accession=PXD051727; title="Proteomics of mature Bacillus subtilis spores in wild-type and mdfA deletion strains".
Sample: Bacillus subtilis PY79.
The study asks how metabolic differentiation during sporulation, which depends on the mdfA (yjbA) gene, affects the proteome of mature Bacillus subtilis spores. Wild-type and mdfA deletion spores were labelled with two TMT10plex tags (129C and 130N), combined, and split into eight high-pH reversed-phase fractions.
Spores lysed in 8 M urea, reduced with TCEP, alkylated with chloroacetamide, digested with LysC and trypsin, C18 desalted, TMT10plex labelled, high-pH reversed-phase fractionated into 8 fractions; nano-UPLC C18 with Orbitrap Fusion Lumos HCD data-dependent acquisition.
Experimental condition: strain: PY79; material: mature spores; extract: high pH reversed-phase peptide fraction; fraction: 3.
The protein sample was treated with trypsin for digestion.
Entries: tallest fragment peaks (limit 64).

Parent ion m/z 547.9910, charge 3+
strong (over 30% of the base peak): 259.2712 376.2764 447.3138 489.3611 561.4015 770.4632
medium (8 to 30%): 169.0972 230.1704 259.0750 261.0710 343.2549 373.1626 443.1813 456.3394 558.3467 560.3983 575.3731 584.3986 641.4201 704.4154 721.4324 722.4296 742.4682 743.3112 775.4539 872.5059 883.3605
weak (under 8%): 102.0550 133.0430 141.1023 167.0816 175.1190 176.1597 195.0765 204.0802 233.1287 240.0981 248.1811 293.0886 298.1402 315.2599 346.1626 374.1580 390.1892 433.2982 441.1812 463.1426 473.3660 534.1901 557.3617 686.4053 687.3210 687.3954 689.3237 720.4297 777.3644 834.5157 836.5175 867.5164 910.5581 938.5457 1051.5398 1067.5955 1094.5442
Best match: (+229.16)-LLQGEPAEQAK(+229.16)
Confidence in the match: confident
Other possibilities: nothing close
Mods: a TMT 6/10/11-plex tag on the N-terminus and a TMT 6/10/11-plex tag on K11 | Elemental formula: C67[13C]8H126N16[15N]2O22 | Error: +0.5 ppm | Explained intensity: 54% | Bond coverage: 10 of 10 | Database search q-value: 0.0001 | Protein match: Electron transfer flavoprotein subunit beta (etfB, P94550) | Residues: 234-244 | Species: Bacillus subtilis | Order not fixed by the main ion series: none
Fragment assignments: immonium E (102.0550); internal-PA-CO (141.1023); internal-PA (169.0972); cleaved tag (230.1704); internal-EPA (298.1402); a1 (315.2599); b1 (343.2549); y1 (376.2764); y2 (447.3138); b2 (456.3394); y3-H2O (557.3617); y3-NH3 (558.3467); y3 (575.3731); b3 (584.3986); b4 (641.4201); y4-H2O (686.4053); y4-NH3 (687.3954); y4 (704.4154); a5 (742.4682); b5 (770.4632); y5 (775.4539); b6 (867.5164); y6 (872.5059); a7 (910.5581); b7 (938.5457); b8 (1067.5955)